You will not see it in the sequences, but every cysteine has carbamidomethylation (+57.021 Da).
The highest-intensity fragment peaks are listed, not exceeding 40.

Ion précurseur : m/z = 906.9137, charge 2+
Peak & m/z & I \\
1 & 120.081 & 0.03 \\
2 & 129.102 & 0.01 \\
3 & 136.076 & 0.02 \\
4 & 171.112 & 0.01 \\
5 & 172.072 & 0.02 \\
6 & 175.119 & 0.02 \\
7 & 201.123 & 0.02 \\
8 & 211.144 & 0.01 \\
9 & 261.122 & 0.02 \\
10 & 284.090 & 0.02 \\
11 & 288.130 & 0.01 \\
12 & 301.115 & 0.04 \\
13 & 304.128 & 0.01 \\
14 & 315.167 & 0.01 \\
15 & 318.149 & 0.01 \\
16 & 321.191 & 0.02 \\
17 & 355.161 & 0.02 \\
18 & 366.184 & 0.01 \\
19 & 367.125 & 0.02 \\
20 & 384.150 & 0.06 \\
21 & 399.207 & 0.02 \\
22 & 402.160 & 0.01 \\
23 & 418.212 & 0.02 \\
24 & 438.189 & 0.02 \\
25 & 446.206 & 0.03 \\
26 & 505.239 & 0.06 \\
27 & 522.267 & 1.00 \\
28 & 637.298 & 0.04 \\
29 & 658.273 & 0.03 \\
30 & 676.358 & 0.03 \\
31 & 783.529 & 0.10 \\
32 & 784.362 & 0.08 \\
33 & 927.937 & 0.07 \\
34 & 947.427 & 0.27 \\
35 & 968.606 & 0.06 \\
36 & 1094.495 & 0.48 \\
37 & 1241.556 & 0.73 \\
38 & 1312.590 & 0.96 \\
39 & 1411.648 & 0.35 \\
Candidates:
1) NGETVAFFYFDPYSR - 99%
Error: -1.5 ppm
Bond coverage: 11 of 14
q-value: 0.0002
Precursor neutral mass: 1811.813 Da
Identified fragments: 120.081 -> imm F, 136.076 -> imm Y, 171.112 -> VA internal, 172.072 -> b2, 175.119 -> y1, 201.123 -> TV internal, 261.122 -> PY internal, 284.090 -> b3-NH3, 301.115 -> b3, 366.184 -> AFF internal, 384.150 -> b4-H2O, 402.160 -> b4, 505.239 -> y4-NH3, 522.267 -> y4, 637.298 -> y5, 784.362 -> y6, 947.427 -> y7, 1094.495 -> y8, 1241.556 -> y9, 1312.590 -> y10

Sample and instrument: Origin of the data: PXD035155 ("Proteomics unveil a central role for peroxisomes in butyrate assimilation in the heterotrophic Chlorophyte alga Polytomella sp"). The origin of the sample is Polytomella sp. SAG 198.80. The sample: strain: SAG 198.80; material: cells; medium: HBP medium with butyrate (1 gC/L); time: exponential growth phase. Protease for the digest: trypsin. Instrument | Q Exactive HF.